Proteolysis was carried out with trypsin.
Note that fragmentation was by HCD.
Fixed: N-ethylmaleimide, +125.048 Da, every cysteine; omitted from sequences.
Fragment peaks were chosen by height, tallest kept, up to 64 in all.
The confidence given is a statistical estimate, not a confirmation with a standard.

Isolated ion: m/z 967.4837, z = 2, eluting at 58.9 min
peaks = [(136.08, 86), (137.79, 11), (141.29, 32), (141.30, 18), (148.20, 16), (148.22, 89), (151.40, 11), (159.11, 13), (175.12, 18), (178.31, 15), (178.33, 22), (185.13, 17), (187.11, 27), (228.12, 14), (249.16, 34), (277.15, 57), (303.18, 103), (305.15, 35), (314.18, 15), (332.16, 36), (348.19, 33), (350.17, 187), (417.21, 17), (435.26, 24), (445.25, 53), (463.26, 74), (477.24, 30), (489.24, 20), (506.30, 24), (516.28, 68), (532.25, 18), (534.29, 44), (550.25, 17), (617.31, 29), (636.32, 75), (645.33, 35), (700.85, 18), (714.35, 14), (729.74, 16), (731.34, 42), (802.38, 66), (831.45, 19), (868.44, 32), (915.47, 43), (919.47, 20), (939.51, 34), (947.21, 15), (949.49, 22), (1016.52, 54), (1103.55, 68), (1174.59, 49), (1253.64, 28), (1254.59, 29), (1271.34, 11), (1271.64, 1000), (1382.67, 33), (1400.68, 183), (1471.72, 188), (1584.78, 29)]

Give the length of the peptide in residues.
Number of residues: 20.

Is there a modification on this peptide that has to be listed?
No, nothing to report.

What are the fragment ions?
y1 +R = 175.12, y3 +GA = 303.18, y5 +AD = 489.24, y8 +NGA = 731.34, y9 +A = 802.38, y10 +L = 915.47, y11 +T = 1016.52, y12 +S = 1103.55, y13 +A = 1174.59, y14 +P = 1271.64, y14²⁺ = 636.32, y15 +E = 1400.68, y15²⁺ = 700.85, y16 +A = 1471.72, b2 +SV = 187.11, b3 +Y = 350.17, b4 +L = 463.26, b5 +A = 534.29, y14-H2O = 1253.64, y15-H2O = 1382.67, b3-H2O = 332.16, b4-H2O = 445.25, b5-H2O = 516.28, b6-H2O = 645.33, a2 = 159.11, a4 = 435.26, a5 = 506.30, LA internal = 185.13, YL-CO internal = 249.16, YL internal = 277.15, YLA internal = 348.19, YLAE internal = 477.24, imm. Y = 136.08

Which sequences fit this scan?
SVYLAEPASTLANGAADGAR
Est. probability: 99%

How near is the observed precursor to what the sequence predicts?
Compared with the calculated m/z (967.4843), the error amounts to -0.7 ppm.

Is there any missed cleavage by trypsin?
The peptide contains none.

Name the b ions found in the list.
b2, b3, b4 and b5.

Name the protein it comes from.
Indole-diterpene biosynthesis protein PaxU (AAT19DRAFT_14396, A0A2T0ABJ5, Rhodotorula toruloides), residues 13 to 32 (other genes whose proteins hold it: 1).